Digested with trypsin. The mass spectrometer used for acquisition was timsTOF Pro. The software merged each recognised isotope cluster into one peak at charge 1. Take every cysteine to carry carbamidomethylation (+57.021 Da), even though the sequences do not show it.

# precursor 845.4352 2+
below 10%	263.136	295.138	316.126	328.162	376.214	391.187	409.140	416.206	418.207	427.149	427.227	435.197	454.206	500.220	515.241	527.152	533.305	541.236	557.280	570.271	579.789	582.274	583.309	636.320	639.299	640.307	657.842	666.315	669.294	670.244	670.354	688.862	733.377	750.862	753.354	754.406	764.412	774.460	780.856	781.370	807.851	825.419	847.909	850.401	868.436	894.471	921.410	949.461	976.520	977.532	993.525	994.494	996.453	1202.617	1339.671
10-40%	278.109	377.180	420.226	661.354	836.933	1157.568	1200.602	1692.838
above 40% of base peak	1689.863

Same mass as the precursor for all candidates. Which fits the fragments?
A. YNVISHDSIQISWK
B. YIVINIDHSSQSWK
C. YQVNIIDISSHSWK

The answer is A. The b and y ion matches total 10 for A, 1 for B and 2 for C.

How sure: 99%
Labelled peaks:
278.109	b2
377.180	b3
420.226	y3
533.305	y4
557.280	y9²⁺
570.271	b10-H2O²⁺
661.354	y5
774.460	y6
836.933	parent-NH3²⁺
976.520	y8
1157.568	b10
1200.602	y10
1339.671	b12-H2O
1689.863	parent